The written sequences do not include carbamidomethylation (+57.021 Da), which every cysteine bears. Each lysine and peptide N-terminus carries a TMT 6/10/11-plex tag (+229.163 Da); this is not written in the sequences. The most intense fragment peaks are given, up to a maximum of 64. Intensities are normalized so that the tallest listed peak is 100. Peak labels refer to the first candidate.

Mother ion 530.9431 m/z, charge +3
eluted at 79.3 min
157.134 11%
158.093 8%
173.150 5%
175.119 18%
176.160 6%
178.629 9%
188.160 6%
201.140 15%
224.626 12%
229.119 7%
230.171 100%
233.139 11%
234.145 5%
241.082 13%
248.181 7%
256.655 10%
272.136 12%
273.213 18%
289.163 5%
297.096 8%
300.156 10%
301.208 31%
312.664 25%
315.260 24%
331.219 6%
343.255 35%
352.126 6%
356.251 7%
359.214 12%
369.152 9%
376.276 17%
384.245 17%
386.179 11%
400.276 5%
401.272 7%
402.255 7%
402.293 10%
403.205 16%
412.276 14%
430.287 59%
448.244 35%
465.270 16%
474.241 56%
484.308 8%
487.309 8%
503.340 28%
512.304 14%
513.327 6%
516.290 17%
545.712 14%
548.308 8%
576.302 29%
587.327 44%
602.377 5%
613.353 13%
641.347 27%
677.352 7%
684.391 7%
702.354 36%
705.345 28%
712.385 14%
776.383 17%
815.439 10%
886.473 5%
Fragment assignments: 175.12 (y1); 289.16 (y2); 403.21 (y3); 516.29 (y4); 587.33 (y5); 702.35 (y6); 815.44 (y7); 886.47 (y8); 301.21 (b1); 448.24 (b2); 576.30 (b3); 705.35 (b4); 776.38 (b5); 158.09 (y1-NH3); 272.14 (y2-NH3); 386.18 (y3-NH3); 384.25 (b2-CH4SO); 512.30 (b3-CH4SO); 641.35 (b4-CH4SO); 712.39 (b5-CH4SO); 273.21 (a1); 548.31 (a3); 677.35 (a4); 300.16 (int(AID)); 230.17 (whole tag)
Putative peptide: AM[+15.9949]QEAIDAINNR - near certain, 99%
Molecular formula: C62[13C]4H112N19[15N]O23S
Calculated monoisotopic mass: 1589.8034 Da
Precursor error: +2.5 ppm
Cleavages seen: 11 of 11
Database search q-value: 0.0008
Source protein: Kinesin-like protein KIF21B (Kif21b, Q9QXL1)
Protein positions: 441-452
Neutral mass: 1589.807 Da
Order not shown by the fragments: none

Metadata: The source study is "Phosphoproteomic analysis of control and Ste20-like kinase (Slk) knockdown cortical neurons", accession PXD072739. Taxonomy: Mus musculus. Conditions of this sample: material: cultured cortical neurons; time: 14-15 days in vitro; medium: Basal Medium Eagle with B-27, FBS, glucose, L-glutamine; extract: phosphopeptide enrichment; mixed conditions: control vector (channels 126-128C) and Slk knockdown shRNA (channels 129N-131). enzyme=trypsin. Mass spectrometer: Q Exactive. Fragmentation method: HCD.